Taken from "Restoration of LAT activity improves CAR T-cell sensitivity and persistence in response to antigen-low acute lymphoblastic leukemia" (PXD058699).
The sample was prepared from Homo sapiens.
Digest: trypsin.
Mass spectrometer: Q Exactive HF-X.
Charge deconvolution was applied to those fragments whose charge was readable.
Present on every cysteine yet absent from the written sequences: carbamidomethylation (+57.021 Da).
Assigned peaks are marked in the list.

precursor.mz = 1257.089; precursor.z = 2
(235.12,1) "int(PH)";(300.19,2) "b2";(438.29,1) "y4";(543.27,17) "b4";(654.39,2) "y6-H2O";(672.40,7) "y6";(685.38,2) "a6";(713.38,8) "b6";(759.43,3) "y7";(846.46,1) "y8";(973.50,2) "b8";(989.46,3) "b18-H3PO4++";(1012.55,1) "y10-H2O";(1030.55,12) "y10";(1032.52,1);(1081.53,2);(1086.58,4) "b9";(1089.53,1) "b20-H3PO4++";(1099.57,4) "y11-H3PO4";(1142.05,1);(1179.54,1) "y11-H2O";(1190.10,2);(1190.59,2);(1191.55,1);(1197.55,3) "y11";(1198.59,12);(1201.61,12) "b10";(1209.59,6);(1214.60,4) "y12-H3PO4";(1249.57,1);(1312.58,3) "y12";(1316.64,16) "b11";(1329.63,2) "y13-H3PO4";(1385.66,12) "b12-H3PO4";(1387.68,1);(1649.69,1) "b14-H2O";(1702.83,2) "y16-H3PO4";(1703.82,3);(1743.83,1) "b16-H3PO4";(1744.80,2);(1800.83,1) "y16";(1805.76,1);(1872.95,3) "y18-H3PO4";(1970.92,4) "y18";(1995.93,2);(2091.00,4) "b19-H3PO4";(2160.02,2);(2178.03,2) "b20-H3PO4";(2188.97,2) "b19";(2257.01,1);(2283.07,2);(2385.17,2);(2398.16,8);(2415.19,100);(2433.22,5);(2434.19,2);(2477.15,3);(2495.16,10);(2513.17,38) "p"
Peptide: R[Label:13C(6)]HQDGLPYIDDS[Phospho]PSSSPHLSSK[Label:2H(4)] [confident]
Chemical formula: C97[13C]6H156[2H]4N31O40P | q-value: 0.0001 | Order not fixed by the main ion series: R1-H2, Q3-D4, G5-L6, P7-Y8, P13-S14, P17-H18, S20-K22